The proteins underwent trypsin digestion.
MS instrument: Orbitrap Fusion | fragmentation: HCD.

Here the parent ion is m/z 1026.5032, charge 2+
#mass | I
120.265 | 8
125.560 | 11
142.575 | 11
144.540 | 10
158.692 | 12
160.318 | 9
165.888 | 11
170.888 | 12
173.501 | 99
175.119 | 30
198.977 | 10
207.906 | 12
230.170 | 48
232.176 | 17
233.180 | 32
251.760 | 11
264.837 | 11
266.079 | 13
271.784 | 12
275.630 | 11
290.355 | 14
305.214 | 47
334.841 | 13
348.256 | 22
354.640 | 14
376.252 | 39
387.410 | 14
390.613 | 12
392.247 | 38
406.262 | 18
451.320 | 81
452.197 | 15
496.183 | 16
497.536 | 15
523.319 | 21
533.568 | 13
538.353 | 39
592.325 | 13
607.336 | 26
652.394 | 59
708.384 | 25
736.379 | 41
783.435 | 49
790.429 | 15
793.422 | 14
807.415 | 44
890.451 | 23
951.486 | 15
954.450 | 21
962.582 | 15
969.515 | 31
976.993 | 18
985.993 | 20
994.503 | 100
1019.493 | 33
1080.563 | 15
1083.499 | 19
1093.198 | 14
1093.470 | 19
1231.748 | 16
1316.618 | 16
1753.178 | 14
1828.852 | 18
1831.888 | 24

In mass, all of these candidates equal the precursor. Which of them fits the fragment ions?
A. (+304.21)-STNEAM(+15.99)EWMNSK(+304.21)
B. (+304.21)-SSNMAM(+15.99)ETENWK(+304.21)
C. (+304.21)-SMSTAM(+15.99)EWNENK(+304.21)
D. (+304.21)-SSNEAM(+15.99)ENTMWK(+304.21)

A ((+304.21)-STNEAM(+15.99)EWMNSK(+304.21)). The number of matched b and y ions is 12 for A, 2 for B, 2 for C and 2 for D.

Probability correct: 99%
Peak labels: y1+ 451.320, y2+ 538.353, y3+ 652.394, y4+ 783.435, y5+ 969.515, y8+ 1316.618, b1+ 392.247, b3+ 607.336, b4+ 736.379, b5+ 807.415, b6+ 954.450, b7+ 1083.499, b6-CH4SO+ 890.451, b7-CH4SO+ 1019.493, a4+ 708.384, precursor-CH4SO++ 994.503, whole tag 305.214